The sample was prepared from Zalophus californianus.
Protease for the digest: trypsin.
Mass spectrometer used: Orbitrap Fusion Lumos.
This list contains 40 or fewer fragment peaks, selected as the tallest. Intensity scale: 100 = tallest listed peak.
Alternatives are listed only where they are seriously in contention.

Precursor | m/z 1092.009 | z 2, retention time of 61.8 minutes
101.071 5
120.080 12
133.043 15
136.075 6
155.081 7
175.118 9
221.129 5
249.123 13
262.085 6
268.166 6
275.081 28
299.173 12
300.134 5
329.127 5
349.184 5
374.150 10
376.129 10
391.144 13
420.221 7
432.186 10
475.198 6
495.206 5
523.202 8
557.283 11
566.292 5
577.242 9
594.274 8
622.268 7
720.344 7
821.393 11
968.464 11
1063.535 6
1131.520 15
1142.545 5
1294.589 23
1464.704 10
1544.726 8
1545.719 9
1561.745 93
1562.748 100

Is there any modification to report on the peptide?
Yes; carbamidomethylation on C3.

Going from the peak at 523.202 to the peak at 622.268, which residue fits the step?
The interval measures 99.066 and matches valine (V), residue mass 99.068.

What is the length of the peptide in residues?
Residue count: 18.

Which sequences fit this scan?
FTC[Carbamidomethyl]NVPGIYYFTYHASSR
Confidence: near certain, 99%

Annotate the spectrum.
{"y13 isotope": 1562.748, "y13": 1561.745, "internal C[Carbamidomethyl]N": 275.081, "y10": 1294.589, "y9": 1131.520, "imm. C(cam)": 133.043, "b3-H2O": 391.144, "b2": 249.123, "imm. F": 120.080, "y8": 968.464, "y5": 557.283, "y7": 821.393, "internal C[Carbamidomethyl]NV": 374.150, "y12": 1464.704, "internal TC[Carbamidomethyl]N": 376.129, "y13-NH3 isotope": 1545.719, "y1": 175.118, "b4": 523.202, "y13-NH3": 1544.726, "a5": 594.274, "b5": 622.268, "internal PG": 155.081, "y4": 420.221, "y6": 720.344, "internal TC[Carbamidomethyl]": 262.085, "internal TC[Carbamidomethyl]NV": 475.198, "imm. Y": 136.075, "internal PGI": 268.166, "y3": 349.184, "a2": 221.129, "a4": 495.206}

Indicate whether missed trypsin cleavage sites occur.
No missed cleavages.

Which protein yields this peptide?
Complement C1q subcomponent subunit B (C1QB, A0A6J2C1N2), residues 156 to 173.

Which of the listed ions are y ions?
y1, y3, y4, y5, y6, y7, y8, y9, y10, y12 and y13.

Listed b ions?
b2, b4 and b5.